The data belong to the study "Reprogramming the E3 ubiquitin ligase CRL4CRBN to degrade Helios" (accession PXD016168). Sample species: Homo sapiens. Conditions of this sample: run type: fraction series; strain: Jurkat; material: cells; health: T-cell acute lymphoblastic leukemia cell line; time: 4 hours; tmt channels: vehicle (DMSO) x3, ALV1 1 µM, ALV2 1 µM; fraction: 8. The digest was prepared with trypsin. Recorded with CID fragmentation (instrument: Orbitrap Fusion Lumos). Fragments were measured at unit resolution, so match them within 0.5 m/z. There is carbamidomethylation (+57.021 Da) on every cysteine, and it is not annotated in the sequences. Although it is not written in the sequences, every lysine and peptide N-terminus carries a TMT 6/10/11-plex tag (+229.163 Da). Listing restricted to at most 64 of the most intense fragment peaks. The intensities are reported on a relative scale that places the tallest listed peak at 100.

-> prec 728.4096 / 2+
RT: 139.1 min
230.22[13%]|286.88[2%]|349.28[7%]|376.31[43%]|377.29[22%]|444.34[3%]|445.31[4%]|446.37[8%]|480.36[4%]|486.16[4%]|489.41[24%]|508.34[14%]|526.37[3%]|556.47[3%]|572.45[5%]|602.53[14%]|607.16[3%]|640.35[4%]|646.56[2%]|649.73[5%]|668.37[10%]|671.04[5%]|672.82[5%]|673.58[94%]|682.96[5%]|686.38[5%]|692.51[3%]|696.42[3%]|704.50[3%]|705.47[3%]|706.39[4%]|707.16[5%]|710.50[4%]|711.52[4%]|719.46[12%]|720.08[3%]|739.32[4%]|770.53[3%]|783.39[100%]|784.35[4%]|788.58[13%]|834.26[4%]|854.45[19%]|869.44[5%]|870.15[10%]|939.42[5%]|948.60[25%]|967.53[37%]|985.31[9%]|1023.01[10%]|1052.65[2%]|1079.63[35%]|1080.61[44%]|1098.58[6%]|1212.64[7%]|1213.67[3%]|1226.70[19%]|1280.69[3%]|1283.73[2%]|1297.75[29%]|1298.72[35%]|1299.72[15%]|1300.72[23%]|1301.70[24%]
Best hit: FMCDALIK, probability 0.99
Modified residues: only the fixed ones | Calculated mass: 1454.8031 Da | Explained intensity: 62% | Bond coverage: 7 of 7 | From protein: Importin-5 (IPO5, O00410) | Residues: 748-755 | Protein's organism: Homo sapiens | Neutral mass: 1454.805 Da | Residues the ladder does not order: none
Peak labels:
230.22[13%] unknown|286.88[2%] unknown|349.28[7%] a1+|376.31[43%] y1+|377.29[22%] b1+|444.34[3%] unknown|445.31[4%] unknown|446.37[8%] unknown|480.36[4%] a2+|486.16[4%] unknown|489.41[24%] y2+|508.34[14%] b2+|526.37[3%] unknown|556.47[3%] unknown|572.45[5%] unknown|602.53[14%] y3+|607.16[3%] unknown|640.35[4%] a3+|646.56[2%] unknown|649.73[5%] unknown|668.37[10%] b3+|671.04[5%] unknown|672.82[5%] unknown|673.58[94%] y4+|682.96[5%] unknown|686.38[5%] unknown|692.51[3%] unknown|696.42[3%] unknown|704.50[3%] unknown|705.47[3%] unknown|706.39[4%] unknown|707.16[5%] unknown|710.50[4%] unknown|711.52[4%] unknown|719.46[12%] parent-H2O++|720.08[3%] unknown|739.32[4%] unknown|770.53[3%] y5-H2O+|783.39[100%] b4+|784.35[4%] b4+ isotope|788.58[13%] y5+|834.26[4%] unknown|854.45[19%] b5+|869.44[5%] unknown|870.15[10%] unknown|939.42[5%] unknown|948.60[25%] y6+|967.53[37%] b6+|985.31[9%] unknown|1023.01[10%] unknown|1052.65[2%] a7+|1079.63[35%] y7+|1080.61[44%] b7+|1098.58[6%] unknown|1212.64[7%] unknown|1213.67[3%] unknown|1226.70[19%] unknown|1280.69[3%] unknown|1283.73[2%] unknown|1297.75[29%] unknown|1298.72[35%] unknown|1299.72[15%] unknown|1300.72[23%] unknown|1301.70[24%] unknown